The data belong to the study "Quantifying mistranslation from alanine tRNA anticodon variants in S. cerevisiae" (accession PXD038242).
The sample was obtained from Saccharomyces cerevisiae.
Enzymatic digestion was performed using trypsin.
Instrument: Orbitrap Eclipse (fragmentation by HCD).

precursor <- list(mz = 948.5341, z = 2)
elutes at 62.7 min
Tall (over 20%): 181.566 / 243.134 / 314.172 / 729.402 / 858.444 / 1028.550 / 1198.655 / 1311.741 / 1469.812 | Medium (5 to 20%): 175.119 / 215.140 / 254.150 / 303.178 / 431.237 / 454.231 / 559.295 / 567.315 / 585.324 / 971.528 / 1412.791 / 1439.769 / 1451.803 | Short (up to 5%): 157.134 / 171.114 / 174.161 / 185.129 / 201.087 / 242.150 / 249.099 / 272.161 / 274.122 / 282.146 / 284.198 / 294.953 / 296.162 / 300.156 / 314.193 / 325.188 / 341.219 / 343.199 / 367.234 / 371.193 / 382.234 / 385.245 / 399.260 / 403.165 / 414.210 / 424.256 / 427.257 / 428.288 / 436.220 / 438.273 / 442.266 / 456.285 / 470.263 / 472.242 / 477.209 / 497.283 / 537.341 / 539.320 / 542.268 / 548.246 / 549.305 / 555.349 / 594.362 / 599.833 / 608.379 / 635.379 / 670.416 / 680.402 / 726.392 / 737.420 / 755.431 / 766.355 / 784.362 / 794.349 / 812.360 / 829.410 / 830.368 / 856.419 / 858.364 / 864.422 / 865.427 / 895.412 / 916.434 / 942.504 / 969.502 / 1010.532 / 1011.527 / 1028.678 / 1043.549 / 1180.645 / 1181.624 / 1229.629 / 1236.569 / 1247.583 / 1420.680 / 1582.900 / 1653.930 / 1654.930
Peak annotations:
* 175.119 = y1 +R
* 303.178 = y2 +Q
* 431.237 = y3 +Q
* 559.295 = y4 +Q
* 729.402 = y5 +K[Acetyl]
* 858.444 = y6 +E
* 971.528 = y7 +I
* 1028.550 = y8 +G
* 1198.655 = y9 +K[Acetyl]
* 599.833 = y9^2+
* 1311.741 = y10 +L
* 1412.791 = y11 +T
* 1469.812 = y12 +G
* 1582.900 = y13 +L
* 1653.930 = y14 +A
* 243.134 = b2 +LE
* 314.172 = b3 +A
* 427.257 = b4 +L
* 585.324 = b6 +GT
* 414.210 = y3-NH3
* 542.268 = y4-NH3
* 1010.532 = y8-H2O
* 1011.527 = y8-NH3
* 1180.645 = y9-H2O
* 1181.624 = y9-NH3
* 1451.803 = y12-H2O
* 296.162 = b3-H2O
* 567.315 = b6-H2O
* 680.402 = b7-H2O
* 215.140 = a2
* 399.260 = a4
* 157.134 = internal AL-CO
* 171.114 = internal LG
* 185.129 = internal AL
* 201.087 = internal EA
* 242.150 = internal ALG
* 254.150 = internal LGT-H2O
* 272.161 = internal LGT
* 282.146 = internal EK[Acetyl]-H2O
* 284.198 = internal LK[Acetyl]
* 300.156 = internal EK[Acetyl]
* 341.219 = internal LK[Acetyl]G
* 343.199 = internal ALGT
* 367.234 = internal TLK[Acetyl]-H2O
* 371.193 = internal EALG
* 385.245 = internal TLK[Acetyl]
* 442.266 = internal GTLK[Acetyl]
* 470.263 = internal K[Acetyl]GIE
* 1654.930 = y14 13C
Matches:
1. LEALGTLK[Acetyl]GIEK[Acetyl]QQQR [0.90]
Monoisotopic mass: 1895.0476 Da; Precursor mass error: +3.2 ppm; Cleavages seen: 14 of 15; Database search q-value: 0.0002; Protein: Ribosome quality control complex subunit 2 (RQC2, Q12532); Protein positions: 863-878; Taxon: Saccharomyces cerevisiae; Residues the ladder does not order: L1-E2